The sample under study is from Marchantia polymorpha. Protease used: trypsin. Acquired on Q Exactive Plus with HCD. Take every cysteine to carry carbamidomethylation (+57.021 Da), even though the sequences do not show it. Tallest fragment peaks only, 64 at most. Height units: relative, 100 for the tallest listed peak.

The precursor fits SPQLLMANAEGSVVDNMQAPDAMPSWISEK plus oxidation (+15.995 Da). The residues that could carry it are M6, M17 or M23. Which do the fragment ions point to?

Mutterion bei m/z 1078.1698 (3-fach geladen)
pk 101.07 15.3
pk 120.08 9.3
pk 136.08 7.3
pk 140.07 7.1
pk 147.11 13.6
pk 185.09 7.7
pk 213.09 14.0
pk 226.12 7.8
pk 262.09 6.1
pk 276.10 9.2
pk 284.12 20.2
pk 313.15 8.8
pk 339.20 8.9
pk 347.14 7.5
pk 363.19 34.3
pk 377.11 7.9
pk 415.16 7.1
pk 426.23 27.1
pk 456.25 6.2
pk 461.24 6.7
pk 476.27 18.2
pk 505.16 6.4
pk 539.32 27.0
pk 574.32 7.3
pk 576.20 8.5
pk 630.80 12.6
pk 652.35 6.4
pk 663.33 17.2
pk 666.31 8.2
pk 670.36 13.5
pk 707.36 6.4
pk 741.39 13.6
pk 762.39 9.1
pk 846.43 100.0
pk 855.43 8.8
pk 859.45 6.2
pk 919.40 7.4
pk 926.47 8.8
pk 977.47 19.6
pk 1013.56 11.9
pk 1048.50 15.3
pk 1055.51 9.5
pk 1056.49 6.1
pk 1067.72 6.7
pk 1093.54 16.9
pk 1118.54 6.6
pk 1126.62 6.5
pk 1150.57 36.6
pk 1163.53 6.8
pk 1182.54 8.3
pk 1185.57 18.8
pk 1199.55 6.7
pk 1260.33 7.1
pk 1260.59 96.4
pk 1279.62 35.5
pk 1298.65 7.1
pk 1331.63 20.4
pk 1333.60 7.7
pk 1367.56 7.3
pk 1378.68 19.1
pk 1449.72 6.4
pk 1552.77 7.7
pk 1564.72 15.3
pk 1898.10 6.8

Supporting ion data: y8 at 977.47, y11 at 1260.59 and y12 at 1331.63. Fit: M17, not M23. Placement on M17 fits b6 at 670.36, b7 at 741.39 and b10 at 1055.51; placement on M6 does not. The modification resides on M17; written in full, SPQLLMANAEGSVVDNM[Oxidation]QAPDAMPSWISEK.

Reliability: very strong, 99%
Explained peaks: y7 = 846.43, y11 = 1260.59, y3 = 363.19, b4 = 426.23, b5 = 539.32, y12 = 1331.63, APD internal = 284.12, y8 = 977.47, y4 = 476.27, imm. Q = 101.07, y9 = 1048.50, y29-NH3++ = 1564.72, PD internal = 213.09, y1 = 147.11, b7 = 741.39, b6 = 670.36, y11++ = 630.80, b10 = 1055.51, M[Oxidation]Q internal = 276.10, PQL internal = 339.20, b3 = 313.15, b8 = 855.43, b9 = 926.47, b12-NH3 = 1182.54, y12++ = 666.31, DNM[Oxidation] internal = 377.11, PQ internal = 226.12, b2 = 185.09, M[Oxidation]QA internal = 347.14, PDAM internal = 415.16, b13 = 1298.65, y10 = 1163.53, b12 = 1199.55, b6-H2O = 652.35, NM[Oxidation] internal = 262.09